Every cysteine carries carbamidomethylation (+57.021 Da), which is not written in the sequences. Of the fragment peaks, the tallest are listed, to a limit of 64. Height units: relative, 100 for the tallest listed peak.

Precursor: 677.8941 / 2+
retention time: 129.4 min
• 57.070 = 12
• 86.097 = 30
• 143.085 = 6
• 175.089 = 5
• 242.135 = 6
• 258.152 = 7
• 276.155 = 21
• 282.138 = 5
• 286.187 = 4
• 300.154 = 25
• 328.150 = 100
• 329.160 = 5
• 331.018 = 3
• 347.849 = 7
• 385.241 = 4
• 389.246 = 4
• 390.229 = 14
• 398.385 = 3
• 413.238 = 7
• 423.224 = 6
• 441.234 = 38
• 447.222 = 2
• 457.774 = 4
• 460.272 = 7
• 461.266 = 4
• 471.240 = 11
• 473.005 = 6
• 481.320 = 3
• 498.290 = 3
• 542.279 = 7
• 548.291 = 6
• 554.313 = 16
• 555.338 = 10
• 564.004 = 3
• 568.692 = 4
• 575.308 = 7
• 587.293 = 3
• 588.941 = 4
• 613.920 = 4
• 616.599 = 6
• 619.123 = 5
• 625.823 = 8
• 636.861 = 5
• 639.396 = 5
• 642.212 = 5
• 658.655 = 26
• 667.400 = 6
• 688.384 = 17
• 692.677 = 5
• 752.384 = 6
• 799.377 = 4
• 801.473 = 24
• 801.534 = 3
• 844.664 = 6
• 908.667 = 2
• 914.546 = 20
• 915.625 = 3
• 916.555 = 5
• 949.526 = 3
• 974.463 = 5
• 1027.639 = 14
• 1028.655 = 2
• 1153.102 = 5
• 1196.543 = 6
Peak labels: Imm-L/I = 86.097; y2 = 276.155; a3 = 300.154; b3 = 328.150; y3 = 389.246; a4 = 413.238; b4-H2O = 423.224; b4 = 441.234; y8++ = 457.774; y4 = 460.272; b5 = 554.313; y5 = 575.308; b6 = 667.400; y6 = 688.384; y7 = 801.473; y8 = 914.546; y9 = 1027.639
Best match: [Formyl]-EGLILLIDAIEK
How sure: fairly high
Competing matches: nothing close
Explained intensity: 56%
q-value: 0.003
Protein match: phosphopyruvate hydratase (L484_004312, W9SEQ1)
Position in protein: 283-294

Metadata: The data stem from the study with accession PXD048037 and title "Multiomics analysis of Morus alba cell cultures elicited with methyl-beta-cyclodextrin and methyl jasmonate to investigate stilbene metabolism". Species sampled: Morus alba. Experimental condition: material: suspension culture cells; extract: total protein, phenol extraction, tryptic digest; time: 24 h. Proteins were subjected to digestion with trypsin. Note that the data were acquired on 6550 iFunnel Q-TOF LC/MS with CID fragmentation.